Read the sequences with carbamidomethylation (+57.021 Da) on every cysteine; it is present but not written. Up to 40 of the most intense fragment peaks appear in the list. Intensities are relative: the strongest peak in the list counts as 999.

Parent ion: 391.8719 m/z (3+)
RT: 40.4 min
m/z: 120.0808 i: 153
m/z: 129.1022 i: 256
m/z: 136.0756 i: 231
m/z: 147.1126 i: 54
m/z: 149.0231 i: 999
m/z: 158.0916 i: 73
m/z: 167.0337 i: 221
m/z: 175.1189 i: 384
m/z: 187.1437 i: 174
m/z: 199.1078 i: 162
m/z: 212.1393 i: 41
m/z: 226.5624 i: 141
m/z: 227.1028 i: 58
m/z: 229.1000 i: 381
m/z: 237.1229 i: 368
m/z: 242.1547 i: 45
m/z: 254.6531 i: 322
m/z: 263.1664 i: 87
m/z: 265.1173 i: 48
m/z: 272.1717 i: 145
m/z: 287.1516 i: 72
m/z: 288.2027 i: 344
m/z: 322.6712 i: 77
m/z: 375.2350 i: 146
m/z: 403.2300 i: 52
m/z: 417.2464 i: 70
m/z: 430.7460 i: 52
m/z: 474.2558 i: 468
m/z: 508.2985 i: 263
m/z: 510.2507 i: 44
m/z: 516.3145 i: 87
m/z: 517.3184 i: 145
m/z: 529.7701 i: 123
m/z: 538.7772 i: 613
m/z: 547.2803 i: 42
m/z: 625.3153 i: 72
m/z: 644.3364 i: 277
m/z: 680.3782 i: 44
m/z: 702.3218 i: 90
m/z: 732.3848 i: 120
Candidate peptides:
1. PEFRPGDTVR - high, 99%
PTMs: none; Error: +0.0 ppm; Bonds covered: 6 of 9; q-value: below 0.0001; Source protein: Large ribosomal subunit protein bL19 (rplS, H9UBZ5); Taxon: Fervidobacterium pennivorans; Observed mass: 1172.594 Da; Cleavage: one end was not made by the enzyme; Order taken from the database: F3-R4, G6-D7, T8-V9
Fragment assignments: imm(F) 120.0808, y1-NH3 158.0916, y1 175.1189, a2 199.1078, b2 227.1028, y4-NH3++ 237.1229, y6++ 322.6712, y3 375.2350, y8++ 474.2558, y9-H2O++ 529.7701, y9++ 538.7772, y5 547.2803, y6 644.3364

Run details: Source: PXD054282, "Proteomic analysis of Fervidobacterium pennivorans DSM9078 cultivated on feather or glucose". Taxonomy: Fervidobacterium pennivorans DSM 9078. The sample: strain: DSM 9078; genome: CP003260. Proteins were subjected to digestion with trypsin. Spectrometer: Orbitrap Exploris 480.